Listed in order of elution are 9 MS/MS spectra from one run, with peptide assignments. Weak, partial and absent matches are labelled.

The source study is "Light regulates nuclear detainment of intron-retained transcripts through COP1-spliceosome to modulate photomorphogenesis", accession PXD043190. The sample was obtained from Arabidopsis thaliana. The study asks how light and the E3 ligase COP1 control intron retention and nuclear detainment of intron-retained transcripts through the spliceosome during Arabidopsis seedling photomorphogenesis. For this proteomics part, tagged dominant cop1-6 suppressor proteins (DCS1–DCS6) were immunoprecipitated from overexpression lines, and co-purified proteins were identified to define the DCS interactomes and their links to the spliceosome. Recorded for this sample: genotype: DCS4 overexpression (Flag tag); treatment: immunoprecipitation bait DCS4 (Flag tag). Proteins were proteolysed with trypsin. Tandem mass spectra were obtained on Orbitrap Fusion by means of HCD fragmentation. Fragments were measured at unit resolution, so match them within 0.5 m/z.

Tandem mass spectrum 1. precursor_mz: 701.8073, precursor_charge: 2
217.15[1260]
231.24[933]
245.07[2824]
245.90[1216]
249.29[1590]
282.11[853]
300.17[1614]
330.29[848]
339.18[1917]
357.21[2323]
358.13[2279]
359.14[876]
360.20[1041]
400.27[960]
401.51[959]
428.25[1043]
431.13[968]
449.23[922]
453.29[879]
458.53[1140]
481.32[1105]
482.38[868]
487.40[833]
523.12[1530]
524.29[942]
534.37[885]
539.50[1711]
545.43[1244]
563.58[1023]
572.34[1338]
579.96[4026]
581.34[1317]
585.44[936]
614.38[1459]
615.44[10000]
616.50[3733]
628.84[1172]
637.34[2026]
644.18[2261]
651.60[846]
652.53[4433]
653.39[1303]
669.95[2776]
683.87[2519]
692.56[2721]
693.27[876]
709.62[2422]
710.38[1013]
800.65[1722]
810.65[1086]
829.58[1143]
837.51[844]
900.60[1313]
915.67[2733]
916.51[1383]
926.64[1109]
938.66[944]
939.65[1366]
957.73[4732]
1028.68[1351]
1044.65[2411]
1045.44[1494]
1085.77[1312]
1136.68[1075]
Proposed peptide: ESTGAGANTHVETE
ID confidence: 99%
Modified residues: none
Precursor error: -0.5 ppm
Matched intensity: 21%
Bonds covered: 9 of 13
Ions assigned: 217.15 b2+, 231.24 y2-H2O+, 249.29 y2+, 300.17 b3-H2O+, 357.21 b4-H2O+, 428.25 b5-H2O+, 614.38 y5+, 693.27 prec-H2O++, 829.58 y7+, 900.60 y8+, 926.64 b10+, 957.73 y9+, 1028.68 y10+, 1085.77 y11+, 1136.68 b12-H2O+

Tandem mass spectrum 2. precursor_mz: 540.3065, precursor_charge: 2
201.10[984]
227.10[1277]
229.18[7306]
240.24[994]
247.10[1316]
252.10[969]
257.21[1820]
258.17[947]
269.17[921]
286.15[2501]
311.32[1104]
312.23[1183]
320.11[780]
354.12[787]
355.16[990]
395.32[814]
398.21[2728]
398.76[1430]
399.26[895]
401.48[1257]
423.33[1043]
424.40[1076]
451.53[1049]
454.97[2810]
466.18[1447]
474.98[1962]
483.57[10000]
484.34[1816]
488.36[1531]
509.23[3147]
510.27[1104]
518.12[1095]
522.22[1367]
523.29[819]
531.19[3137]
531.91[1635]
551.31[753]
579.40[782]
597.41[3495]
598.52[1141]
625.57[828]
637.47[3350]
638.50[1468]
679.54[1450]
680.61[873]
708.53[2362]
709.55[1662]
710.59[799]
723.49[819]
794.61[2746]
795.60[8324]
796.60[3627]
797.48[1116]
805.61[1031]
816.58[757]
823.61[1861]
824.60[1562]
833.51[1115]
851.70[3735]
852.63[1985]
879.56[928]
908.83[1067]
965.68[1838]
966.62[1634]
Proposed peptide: KKPEPVDGPL
ID confidence: 99%
Modified residues: none
Precursor error: -3.5 ppm
Matched intensity: 39%
Bonds covered: 6 of 9
Ions assigned: 229.18 y2+, 240.24 b2-NH3+, 257.21 b2+, 286.15 y3+, 354.12 b3+, 401.48 y4+, 483.57 b4+, 531.19 prec-H2O++, 579.40 y6-H2O+, 597.41 y6+, 598.52 y6+ iso1, 679.54 b6+, 794.61 b7+, 823.61 y8+, 833.51 b8-H2O+, 851.70 b8+, 852.63 b8+ iso1

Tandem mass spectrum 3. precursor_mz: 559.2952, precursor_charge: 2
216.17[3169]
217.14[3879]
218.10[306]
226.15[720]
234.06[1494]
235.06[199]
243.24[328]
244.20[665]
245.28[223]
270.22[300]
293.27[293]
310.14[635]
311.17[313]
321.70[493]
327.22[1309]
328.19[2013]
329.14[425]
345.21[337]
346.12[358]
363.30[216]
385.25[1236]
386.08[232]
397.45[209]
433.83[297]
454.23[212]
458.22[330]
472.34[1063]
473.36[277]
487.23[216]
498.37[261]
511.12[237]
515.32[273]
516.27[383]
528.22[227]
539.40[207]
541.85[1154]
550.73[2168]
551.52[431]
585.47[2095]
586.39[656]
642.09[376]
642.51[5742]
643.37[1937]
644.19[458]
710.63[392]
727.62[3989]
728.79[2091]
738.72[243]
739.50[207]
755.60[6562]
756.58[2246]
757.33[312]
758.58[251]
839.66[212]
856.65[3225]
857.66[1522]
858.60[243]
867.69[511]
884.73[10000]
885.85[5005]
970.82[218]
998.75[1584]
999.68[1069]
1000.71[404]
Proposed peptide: RLDSIGLENT
ID confidence: 99%
Modified residues: none
Precursor error: -1.5 ppm
Matched intensity: 58%
Bonds covered: 8 of 9
Ions assigned: 234.06 y2+, 270.22 b2+, 345.21 y3-H2O+, 363.30 y3+, 385.25 b3+, 386.08 b3+ iso1, 454.23 b4-H2O+, 472.34 b4+, 473.36 b4+ iso1, 515.32 y5-H2O+, 516.27 y5-NH3+, 550.73 prec-H2O++, 585.47 b5+, 586.39 b5+ iso1, 642.51 b6+, 643.37 b6+ iso1, 755.60 b7+, 756.58 b7+ iso1, 867.69 b8-NH3+, 884.73 b8+, 885.85 b8+ iso1, 998.75 b9+, 999.68 b9+ iso1

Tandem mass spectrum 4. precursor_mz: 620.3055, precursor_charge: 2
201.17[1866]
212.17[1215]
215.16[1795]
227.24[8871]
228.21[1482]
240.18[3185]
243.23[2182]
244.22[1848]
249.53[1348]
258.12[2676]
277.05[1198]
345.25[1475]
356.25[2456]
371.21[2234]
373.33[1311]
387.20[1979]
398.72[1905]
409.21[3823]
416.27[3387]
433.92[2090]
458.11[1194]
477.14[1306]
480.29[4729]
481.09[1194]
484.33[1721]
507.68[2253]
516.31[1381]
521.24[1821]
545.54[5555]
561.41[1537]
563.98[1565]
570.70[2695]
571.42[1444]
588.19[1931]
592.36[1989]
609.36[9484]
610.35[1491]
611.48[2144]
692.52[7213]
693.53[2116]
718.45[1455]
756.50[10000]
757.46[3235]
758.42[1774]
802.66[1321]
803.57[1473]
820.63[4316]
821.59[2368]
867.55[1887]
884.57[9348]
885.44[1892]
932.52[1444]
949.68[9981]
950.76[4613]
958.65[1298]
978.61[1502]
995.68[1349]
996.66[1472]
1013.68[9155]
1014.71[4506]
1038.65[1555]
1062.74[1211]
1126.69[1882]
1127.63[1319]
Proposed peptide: LLEQFEASM[Oxidation]R
ID confidence: 99%
Modified residues: oxidation on M9
Precursor error: -0.1 ppm
Matched intensity: 43%
Bonds covered: 7 of 9
Ions assigned: 227.24 b2+, 356.25 b3+, 409.21 y3+, 480.29 y4+, 484.33 b4+, 563.98 y9++, 592.36 y5-NH3+, 609.36 y5+, 610.35 y5+ iso1, 611.48 prec-H2O++, 756.50 y6+, 757.46 y6+ iso1, 884.57 y7+, 885.44 y7+ iso1, 1013.68 y8+, 1014.71 y8+ iso1, 1126.69 y9+, 1127.63 y9+ iso1

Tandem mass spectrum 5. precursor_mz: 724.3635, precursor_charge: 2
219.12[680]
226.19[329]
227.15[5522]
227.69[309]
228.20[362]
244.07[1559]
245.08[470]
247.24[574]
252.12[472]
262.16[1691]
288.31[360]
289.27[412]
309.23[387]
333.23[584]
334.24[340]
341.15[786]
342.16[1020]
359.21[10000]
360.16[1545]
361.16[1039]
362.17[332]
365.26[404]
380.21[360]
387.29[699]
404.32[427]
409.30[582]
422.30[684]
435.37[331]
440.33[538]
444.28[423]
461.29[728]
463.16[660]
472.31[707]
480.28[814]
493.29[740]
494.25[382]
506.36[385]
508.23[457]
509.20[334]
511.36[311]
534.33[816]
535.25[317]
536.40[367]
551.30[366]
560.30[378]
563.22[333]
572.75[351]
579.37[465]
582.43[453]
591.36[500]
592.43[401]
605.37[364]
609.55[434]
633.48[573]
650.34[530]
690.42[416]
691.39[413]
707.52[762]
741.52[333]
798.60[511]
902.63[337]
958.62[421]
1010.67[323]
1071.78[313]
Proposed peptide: VFNFAAGPATLPEN
ID confidence: 99%
Modified residues: none
Precursor error: -1.3 ppm
Matched intensity: 47%
Bonds covered: 8 of 13
Ions assigned: 219.12 a2+, 244.07 y2-H2O+, 247.24 b2+, 262.16 y2+, 333.23 a3+, 342.16 y3-NH3+, 359.21 y3+, 360.16 y3+ iso1, 472.31 y4+, 480.28 a4+, 508.23 b4+, 551.30 a5+, 579.37 b5+, 650.34 b6+, 690.42 b7-NH3+, 707.52 b7+, 741.52 y7+, 958.62 b10-H2O+

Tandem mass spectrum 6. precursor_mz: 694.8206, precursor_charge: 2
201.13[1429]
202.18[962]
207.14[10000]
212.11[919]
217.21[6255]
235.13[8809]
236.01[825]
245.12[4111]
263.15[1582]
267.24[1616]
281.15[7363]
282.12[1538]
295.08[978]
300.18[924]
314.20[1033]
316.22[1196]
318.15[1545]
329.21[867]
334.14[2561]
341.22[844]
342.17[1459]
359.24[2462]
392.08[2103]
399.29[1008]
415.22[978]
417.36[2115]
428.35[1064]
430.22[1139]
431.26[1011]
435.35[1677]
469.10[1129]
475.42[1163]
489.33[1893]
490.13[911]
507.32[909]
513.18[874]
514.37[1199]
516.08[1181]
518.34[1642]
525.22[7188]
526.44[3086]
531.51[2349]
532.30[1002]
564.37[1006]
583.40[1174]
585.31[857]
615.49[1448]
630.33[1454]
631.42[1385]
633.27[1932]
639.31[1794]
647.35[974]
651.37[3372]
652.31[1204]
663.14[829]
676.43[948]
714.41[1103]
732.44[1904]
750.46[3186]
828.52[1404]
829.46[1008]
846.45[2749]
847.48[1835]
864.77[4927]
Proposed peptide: SFVTTDVNPFFD
ID confidence: 99%
Modified residues: none
Precursor error: -2.1 ppm
Matched intensity: 51%
Bonds covered: 8 of 11
Ions assigned: 207.14 a2+, 217.21 b2-H2O+, 235.13 b2+, 263.15 y2-H2O+, 281.15 y2+, 316.22 b3-H2O+, 334.14 b3+, 428.35 y3+, 435.35 b4+, 518.34 b5-H2O+, 525.22 y4+, 633.27 b6-H2O+, 639.31 y5+, 651.37 b6+, 652.31 b6+ iso1, 732.44 b7-H2O+, 750.46 b7+, 846.45 b8-H2O+, 847.48 b8-H2O+ iso1

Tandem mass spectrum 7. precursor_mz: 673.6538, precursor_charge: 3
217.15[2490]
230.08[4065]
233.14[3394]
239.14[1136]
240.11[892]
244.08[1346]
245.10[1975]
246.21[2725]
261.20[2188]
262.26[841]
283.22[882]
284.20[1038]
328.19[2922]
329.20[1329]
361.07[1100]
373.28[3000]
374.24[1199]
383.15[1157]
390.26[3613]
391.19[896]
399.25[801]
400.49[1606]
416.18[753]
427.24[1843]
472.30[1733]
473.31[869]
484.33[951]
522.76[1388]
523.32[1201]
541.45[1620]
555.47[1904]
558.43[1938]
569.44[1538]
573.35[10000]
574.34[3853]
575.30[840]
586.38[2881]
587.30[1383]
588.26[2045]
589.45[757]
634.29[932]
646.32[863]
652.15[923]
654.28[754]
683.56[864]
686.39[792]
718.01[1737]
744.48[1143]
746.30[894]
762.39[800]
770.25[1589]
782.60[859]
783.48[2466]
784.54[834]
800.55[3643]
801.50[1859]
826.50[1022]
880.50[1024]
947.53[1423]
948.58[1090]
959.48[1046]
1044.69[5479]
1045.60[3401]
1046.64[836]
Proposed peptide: NN[Deamidated]LGWPYEPFQVPDDVK
ID confidence: 80%
Other possibilities: N[Deamidated]NLGWPYEPFQVPDDVK (prob. 15%)
Too few site-determining ions to place the modification firmly.
Ions assigned, taking the likeliest candidate: 230.08 b2+, 246.21 y2+, 522.76 y9++, 555.47 y5-H2O+, 569.44 b5-NH3+, 573.35 y5+, 574.34 y5+ iso1, 586.38 b5+, 654.28 y6-H2O+, 683.56 b6+, 782.60 y7-H2O+, 783.48 y7-NH3+, 784.54 y7-NH3+ iso1, 800.55 y7+, 801.50 y7+ iso1, 947.53 y8+, 948.58 y8+ iso1, 1044.69 y9+, 1045.60 y9+ iso1

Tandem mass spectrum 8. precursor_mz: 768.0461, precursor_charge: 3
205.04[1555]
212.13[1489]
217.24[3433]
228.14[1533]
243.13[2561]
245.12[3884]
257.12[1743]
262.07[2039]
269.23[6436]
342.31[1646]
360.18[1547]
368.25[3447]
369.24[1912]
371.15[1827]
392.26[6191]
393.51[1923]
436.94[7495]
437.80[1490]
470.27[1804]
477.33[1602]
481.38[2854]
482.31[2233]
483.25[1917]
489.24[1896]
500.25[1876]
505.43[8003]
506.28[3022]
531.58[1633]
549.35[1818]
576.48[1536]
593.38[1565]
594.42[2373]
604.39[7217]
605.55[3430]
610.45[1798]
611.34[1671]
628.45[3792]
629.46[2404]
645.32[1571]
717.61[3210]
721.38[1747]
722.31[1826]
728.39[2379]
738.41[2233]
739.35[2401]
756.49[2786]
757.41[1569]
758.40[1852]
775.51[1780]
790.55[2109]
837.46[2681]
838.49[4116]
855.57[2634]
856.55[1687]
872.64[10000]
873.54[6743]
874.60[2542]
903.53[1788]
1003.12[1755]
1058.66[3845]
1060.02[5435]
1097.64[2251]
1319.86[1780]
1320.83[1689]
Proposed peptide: EAGQNQQVQNFGEPFFLVIH
ID confidence: 99%
Modified residues: none
Precursor error: -0.6 ppm
Matched intensity: 43%
Bonds covered: 12 of 19
Ions assigned: 269.23 y2+, 368.25 y3+, 436.94 y7++, 481.38 y4+, 500.25 b5+, 549.35 b10++, 594.42 y10-H2O++, 610.45 y5-H2O+, 628.45 y5+, 728.39 a7+, 738.41 b7-H2O+, 739.35 b7-NH3+, 756.49 b7+, 757.41 b7+ iso1, 775.51 y6+, 837.46 b8-H2O+, 855.57 b8+, 856.55 b8+ iso1, 872.64 y7+, 873.54 y7+ iso1, 1058.66 y9+, 1097.64 b10+, 1319.86 y11+, 1320.83 y11+ iso1

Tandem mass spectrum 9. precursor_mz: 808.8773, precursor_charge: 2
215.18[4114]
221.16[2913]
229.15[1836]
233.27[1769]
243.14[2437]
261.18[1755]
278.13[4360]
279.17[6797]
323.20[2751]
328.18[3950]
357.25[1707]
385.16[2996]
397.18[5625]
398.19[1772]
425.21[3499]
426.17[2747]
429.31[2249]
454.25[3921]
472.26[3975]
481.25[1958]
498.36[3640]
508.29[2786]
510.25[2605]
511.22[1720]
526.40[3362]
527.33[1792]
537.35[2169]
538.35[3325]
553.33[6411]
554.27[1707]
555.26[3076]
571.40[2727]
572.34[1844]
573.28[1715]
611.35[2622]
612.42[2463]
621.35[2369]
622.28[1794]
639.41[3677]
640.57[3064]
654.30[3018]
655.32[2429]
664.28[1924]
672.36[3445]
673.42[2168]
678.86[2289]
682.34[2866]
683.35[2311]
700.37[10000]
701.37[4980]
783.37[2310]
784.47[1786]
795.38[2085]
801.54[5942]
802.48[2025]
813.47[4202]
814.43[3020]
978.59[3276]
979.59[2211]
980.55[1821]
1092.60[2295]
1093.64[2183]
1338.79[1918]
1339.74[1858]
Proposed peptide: GYGFITPDDGSVELF
ID confidence: 90%
Modified residues: none
Precursor error: -0.3 ppm
Matched intensity: 24%
Bonds covered: 6 of 14
Ions assigned: 221.16 b2+, 261.18 y2-H2O+ or b3-NH3+, 278.13 b3+, 279.17 y2+, 425.21 b4+, 510.25 a5+, 538.35 b5+, 611.35 a6+, 621.35 b6-H2O+, 639.41 b6+, 978.59 y9+, 979.59 y9+ iso1, 1092.60 b11-H2O+, 1338.79 b13+, 1339.74 y12+